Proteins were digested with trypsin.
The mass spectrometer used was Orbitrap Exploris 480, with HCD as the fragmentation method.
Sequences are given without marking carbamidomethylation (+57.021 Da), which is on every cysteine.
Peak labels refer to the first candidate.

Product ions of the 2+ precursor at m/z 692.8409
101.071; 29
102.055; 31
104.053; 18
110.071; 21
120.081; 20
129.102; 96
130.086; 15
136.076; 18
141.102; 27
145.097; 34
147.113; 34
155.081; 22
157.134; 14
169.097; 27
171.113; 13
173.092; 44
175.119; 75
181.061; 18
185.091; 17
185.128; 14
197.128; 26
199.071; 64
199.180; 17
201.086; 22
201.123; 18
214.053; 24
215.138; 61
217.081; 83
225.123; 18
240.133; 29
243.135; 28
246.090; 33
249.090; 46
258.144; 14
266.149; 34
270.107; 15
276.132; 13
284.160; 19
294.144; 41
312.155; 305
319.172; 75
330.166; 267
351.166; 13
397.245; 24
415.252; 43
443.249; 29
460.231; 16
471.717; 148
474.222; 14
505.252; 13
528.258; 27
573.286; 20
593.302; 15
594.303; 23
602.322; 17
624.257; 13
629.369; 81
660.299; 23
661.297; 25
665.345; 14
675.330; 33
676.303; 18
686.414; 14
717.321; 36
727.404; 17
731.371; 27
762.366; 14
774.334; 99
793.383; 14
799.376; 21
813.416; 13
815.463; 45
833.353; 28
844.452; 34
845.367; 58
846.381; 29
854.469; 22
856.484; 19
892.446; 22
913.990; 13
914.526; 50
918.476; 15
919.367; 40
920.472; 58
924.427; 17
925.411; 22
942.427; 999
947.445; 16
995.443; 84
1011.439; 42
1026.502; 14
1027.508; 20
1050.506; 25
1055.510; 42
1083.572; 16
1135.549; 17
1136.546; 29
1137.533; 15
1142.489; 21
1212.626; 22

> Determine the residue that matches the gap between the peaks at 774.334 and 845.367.
Spacing 71.033 -> alanine (A), residue mass 71.037.

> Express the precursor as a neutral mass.
Result 1383.667 Da; calc: (m/z − 1.00728) × 2.

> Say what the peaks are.
102.055 [a1], 141.102 [internal PA-CO], 155.081 [internal GP], 169.097 [internal PA], 175.119 [y1], 199.071 [b2-H2O], 201.123 [internal SL], 217.081 [b2], 312.155 [b3-H2O], 319.172 [y3], 330.166 [b3], 415.252 [a4], 443.249 [b4], 471.717 [y10++], 528.258 [y11++], 660.299 [y6], 717.321 [y7], 774.334 [y8], 845.367 [y9], 942.427 [y10], 1055.510 [y11]

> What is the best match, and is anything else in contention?
ESLLPAGGPEDGSR
Certainty: 99%